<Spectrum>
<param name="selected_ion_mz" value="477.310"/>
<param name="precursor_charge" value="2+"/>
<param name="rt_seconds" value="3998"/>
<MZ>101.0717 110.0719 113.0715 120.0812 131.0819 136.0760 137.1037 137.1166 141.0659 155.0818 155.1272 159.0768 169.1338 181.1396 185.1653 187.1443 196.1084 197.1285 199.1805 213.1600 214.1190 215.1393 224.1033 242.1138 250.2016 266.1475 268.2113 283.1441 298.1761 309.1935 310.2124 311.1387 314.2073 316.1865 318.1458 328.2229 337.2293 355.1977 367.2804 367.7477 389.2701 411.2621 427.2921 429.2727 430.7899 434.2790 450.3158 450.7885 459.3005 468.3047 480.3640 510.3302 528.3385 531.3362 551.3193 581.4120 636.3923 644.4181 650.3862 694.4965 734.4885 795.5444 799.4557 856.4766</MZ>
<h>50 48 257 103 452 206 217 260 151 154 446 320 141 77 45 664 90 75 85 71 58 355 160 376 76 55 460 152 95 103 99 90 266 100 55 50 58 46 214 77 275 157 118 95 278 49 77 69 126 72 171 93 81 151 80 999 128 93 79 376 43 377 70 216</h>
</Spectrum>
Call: GTTITLVLK[Label:13C(6)15N(2)]
Match probability: 0.99
Theoretical neutral mass: 952.6048 Da
Share of listed intensity explained: 64%
Backbone bonds with an ion: 7 of 8
Protein: Endoplasmin (HSP90B1, P14625)
Position in protein: 244-252
Protein's organism: Homo sapiens
Neutral mass: 952.605 Da
Order not shown by the fragments: G1-T2
Assigned peaks: 131.0819 a2, 137.1166 y1-H2O, 141.0659 b2-H2O, 155.1272 y1, 159.0768 b2, 185.1653 internal LV-CO, 187.1443 internal TI-CO, 197.1285 internal TI-H2O, 213.1600 internal LV, 215.1393 internal TI, 242.1138 b3-H2O, 250.2016 y2-H2O, 268.2113 y2, 298.1761 internal TTI-H2O, 310.2124 internal ITL-H2O, 314.2073 internal TLV, 316.1865 internal TTI, 328.2229 internal ITL, 355.1977 b4-H2O, 367.2804 y3, 389.2701 y7-H2O++, 427.2921 internal ITLV, 429.2727 internal TITL, 468.3047 precursor-H2O++, 480.3640 y4, 581.4120 y5, 694.4965 y6, 795.5444 y7

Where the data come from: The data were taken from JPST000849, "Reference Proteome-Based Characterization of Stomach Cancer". organism=Homo sapiens. Sample conditions: strain: SNU-1; material: cells; health: stomach cancer; fraction: fraction 7. Proteolysis was carried out with trypsin. Fragmentation: HCD; instrument: Q Exactive.